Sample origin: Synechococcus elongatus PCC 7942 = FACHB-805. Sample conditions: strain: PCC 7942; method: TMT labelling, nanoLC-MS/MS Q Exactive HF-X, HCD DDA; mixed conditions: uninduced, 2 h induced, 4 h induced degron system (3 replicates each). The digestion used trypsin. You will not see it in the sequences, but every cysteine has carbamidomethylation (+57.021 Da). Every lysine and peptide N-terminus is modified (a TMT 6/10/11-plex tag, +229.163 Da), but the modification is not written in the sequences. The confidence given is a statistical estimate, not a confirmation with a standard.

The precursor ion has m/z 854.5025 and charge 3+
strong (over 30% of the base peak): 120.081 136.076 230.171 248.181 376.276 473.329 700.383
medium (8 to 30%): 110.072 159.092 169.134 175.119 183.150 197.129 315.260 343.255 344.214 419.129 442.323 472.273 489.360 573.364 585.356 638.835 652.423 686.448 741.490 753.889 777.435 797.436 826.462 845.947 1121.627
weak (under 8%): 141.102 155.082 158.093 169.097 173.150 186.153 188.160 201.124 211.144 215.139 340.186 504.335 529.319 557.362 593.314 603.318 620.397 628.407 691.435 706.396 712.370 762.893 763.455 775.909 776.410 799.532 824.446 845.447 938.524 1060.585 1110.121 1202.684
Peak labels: y1 +K (376.28) | y2 +P (473.33) | y3 +F (620.40) | y4 +A (691.44) | y15(2+) (938.52) | y17(2+) +ML (1060.59) | y18(2+) +V (1110.12) | b1 +L (343.26) | b2 +V (442.32) | b3 +M (573.36) | b4 +L (686.45) | b5 +L (799.53) | a1 (315.26) | immonium F (120.08) | tag ion (230.17)
Ranked matches:
1. LVMLLTGEESIRDAIAFPK (prob. 99%)
Modified residues: only the fixed ones; Formula: C111[13C]8H199N25[15N]2O32S; Calculated mass: 2560.4704 Da; Precursor mass error: +5.9 ppm; Share of listed intensity explained: 39%; Bonds covered: 9 of 18; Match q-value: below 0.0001; Neutral mass: 2560.486 Da